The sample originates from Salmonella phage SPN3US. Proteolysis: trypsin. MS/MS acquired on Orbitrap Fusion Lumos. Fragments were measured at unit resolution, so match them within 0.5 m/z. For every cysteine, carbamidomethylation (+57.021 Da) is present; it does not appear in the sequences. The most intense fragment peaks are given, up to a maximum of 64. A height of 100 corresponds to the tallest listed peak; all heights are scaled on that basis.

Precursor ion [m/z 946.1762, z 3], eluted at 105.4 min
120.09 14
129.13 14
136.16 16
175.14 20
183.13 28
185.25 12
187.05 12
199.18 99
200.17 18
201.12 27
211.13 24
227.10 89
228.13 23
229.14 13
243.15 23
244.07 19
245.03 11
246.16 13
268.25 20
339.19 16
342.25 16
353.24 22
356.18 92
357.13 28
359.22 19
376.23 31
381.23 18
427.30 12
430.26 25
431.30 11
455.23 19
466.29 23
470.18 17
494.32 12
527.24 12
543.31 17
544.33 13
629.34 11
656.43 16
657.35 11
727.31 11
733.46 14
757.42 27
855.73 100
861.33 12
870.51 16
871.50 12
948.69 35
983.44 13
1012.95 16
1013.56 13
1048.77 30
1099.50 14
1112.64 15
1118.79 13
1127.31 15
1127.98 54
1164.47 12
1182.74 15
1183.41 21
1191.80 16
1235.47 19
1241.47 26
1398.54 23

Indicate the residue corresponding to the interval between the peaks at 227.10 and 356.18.
A difference of 129.08 is observed; it matches glutamate (E), residue mass 129.04.

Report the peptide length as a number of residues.
Length: 26 residues.

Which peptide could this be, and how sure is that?
IIEVQGTAEGEPFSHEELLTLLALAR
Reliability: 0.99

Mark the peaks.
| m/z | ion |
|---|---|
| 175.14 | y1 |
| 246.16 | y2 |
| 359.22 | y3 |
| 430.26 | y4 |
| 543.31 | y5 |
| 656.43 | y6 |
| 757.42 | y7 |
| 870.51 | y8 |
| 1112.64 | y10 |
| 733.46 | y13++ |
| 855.73 | y15++ |
| 948.69 | y17++ |
| 1012.95 | y18++ |
| 1048.77 | y19++ |
| 1127.98 | y21++ |
| 1191.80 | y22++ |
| 1241.47 | y23++ |
| 227.10 | b2 |
| 356.18 | b3 |
| 455.23 | b4 |
| 1182.74 | y22-H2O++ |
| 199.18 | a2 |
| 427.30 | a4 |
| 1099.50 | a11 or y20++ |
| 120.09 | imm. F |
| 357.13 | b3 iso1 |

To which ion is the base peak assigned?
That peak, m/z 855.73, is y15++: the last 15 residues (PFSHEELLTLLALAR), charge 2+.

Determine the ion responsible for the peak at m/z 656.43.
The ion y6 gives the peak at m/z 656.43; it corresponds to the last 6 residues (LLALAR), charge 1+.